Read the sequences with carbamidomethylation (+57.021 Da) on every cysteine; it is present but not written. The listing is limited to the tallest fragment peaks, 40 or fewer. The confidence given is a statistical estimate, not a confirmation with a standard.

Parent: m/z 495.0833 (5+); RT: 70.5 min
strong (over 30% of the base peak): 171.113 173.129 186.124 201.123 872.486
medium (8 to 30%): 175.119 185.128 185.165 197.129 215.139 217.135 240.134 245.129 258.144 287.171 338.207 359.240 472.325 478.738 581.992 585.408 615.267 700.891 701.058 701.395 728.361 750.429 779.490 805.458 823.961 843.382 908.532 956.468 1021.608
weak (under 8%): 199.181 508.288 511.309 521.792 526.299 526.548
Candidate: GLSLATGKPFVGANHLEGHLLAIR
P(correct): 0.99
Elemental formula: C112H183N33O30 | Monoisotopic mass: 2470.3809 Da | Precursor error: -0.3 ppm | Bond coverage: 15 of 23 | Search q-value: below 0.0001 | Protein: tRNA N6-adenosine threonylcarbamoyltransferase (tsaD, Q1DAP3) | Taxon: Myxococcus xanthus | Neutral mass: 2470.380 Da
Assignments:
173.129 LS-CO internal
872.486 y16^2+
186.124 GK internal
171.113 b2
201.123 LS internal
472.325 y4
701.395 y13^2+ 13C
217.135 PF-CO internal
700.891 y13^2+
750.429 y14^2+
359.240 y3
245.129 PF internal
908.532 y8
175.119 y1
185.128 LA internal
581.992 y16^3+
258.144 b3
585.408 y5
823.961 y15^2+
779.490 y7
1021.608 y9
701.058 y20^3+
287.171 TGK internal
240.134 b3-H2O
805.458 y23^3+
511.309 y9^2+

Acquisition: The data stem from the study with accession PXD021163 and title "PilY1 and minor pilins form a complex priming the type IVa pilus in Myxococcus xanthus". Derived from Myxococcus xanthus DK 1622. Recorded for this sample: strain: DK1622 derivative. Proteolytic enzyme: trypsin. Spectra were acquired on Q Exactive.